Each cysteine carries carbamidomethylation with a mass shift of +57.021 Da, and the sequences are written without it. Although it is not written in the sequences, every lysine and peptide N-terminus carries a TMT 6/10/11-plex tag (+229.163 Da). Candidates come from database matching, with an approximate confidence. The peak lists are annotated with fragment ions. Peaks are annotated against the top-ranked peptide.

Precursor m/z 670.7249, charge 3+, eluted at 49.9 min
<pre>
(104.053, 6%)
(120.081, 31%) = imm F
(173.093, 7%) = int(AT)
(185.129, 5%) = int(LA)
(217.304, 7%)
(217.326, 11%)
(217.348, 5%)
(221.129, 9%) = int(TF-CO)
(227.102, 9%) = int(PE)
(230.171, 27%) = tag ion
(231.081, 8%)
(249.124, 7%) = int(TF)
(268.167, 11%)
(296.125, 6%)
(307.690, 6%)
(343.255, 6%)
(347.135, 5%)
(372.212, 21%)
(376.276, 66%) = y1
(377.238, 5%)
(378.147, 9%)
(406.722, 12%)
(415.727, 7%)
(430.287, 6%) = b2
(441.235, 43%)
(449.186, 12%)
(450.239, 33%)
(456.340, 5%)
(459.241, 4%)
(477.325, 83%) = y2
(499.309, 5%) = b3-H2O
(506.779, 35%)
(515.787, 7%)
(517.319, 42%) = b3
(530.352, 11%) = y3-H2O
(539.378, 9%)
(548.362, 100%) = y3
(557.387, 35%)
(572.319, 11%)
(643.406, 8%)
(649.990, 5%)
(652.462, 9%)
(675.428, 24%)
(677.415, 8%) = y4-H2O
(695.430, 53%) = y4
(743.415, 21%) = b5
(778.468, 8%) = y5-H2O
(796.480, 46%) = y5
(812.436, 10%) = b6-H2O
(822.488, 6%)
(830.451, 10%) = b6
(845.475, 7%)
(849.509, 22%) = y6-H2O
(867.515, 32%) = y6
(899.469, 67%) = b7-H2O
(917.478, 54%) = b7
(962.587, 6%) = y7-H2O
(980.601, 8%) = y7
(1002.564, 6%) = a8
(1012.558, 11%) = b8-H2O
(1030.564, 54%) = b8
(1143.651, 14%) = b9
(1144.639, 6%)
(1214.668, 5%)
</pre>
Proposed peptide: SLSPESSLLATFATK, probability 99%
Share of listed intensity explained: 68%; Cleavages seen: 12 of 14; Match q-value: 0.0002; Measured neutral mass: 2009.153 Da; Residues whose order the peaks leave open: S1-L2, P4-E5

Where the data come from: In terms of species, the sample is from Rattus norvegicus. Recorded for this sample: material: adenohypophysis; multiplexed conditions: negative control and GnRH (gonadorelin) treated. The enzyme used for digestion was trypsin. These are HCD spectra acquired on Q Exactive HF.